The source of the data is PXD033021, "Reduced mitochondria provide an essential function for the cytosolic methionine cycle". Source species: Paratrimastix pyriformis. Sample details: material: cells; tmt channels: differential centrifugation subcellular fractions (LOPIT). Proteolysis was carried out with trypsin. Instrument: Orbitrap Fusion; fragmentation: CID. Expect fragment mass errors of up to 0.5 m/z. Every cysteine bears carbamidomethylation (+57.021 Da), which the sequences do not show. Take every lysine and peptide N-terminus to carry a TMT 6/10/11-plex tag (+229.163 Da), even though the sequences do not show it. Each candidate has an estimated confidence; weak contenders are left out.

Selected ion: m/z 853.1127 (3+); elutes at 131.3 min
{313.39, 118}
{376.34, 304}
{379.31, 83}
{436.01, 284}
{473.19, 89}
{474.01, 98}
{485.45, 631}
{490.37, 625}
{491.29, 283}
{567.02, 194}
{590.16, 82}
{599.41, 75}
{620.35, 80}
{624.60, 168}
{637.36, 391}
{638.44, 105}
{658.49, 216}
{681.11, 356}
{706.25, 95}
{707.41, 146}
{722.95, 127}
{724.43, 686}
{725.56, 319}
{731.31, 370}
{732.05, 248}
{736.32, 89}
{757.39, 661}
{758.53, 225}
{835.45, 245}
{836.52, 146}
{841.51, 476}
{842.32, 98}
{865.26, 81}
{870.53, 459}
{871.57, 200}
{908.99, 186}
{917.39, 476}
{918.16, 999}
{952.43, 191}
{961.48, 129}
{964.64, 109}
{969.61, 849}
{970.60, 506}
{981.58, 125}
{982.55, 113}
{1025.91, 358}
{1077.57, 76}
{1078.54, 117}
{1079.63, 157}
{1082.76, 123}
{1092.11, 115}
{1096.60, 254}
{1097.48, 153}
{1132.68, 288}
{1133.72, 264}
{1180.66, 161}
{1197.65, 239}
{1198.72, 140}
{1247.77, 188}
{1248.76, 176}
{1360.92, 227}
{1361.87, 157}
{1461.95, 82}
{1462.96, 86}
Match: DANGAVLVYDITDQESFNK
Probability: 99%
Modifications: only the fixed ones
Monoisotopic mass: 2556.3113 Da
Precursor mass error: +1.9 ppm
Explained intensity: 67%
Bond coverage: 13 of 18
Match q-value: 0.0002
Protein: Ras-related protein Rab-21 (PAPYR_3603, A0ABQ8UM07)
Species: Paratrimastix pyriformis
Neutral mass: 2556.316 Da
Order not shown by the fragments: D1-A5, Q14-E15
Marked peaks:
ion	m/z
y1	376.34
y2	490.37
y3	637.36
y4	724.43
y6	981.58
y7	1096.60
y8	1197.65
y8^2+	599.41
b5	658.49
b6	757.39
b7	870.53
b8	969.61
b8^2+	485.45
b9	1132.68
b9^2+	567.02
b10	1247.77
b10^2+	624.60
b11	1360.92
b11^2+	681.11
b12	1461.95
b12^2+	731.31
b15^2+	917.39
y4-NH3	707.41
y7-H2O	1078.54
y8-NH3	1180.66
b18-H2O^2+	1082.76
y5-H2O or y12-H2O^2+	835.45
y3 iso1	638.44
y4 iso1	725.56
b6 iso1	758.53
b7 iso1	871.57
b8 iso1	970.60
y7 iso1	1097.48
y8 iso1	1198.72
b10 iso1	1248.76
b11 iso1	1361.87
b12 iso1	1462.96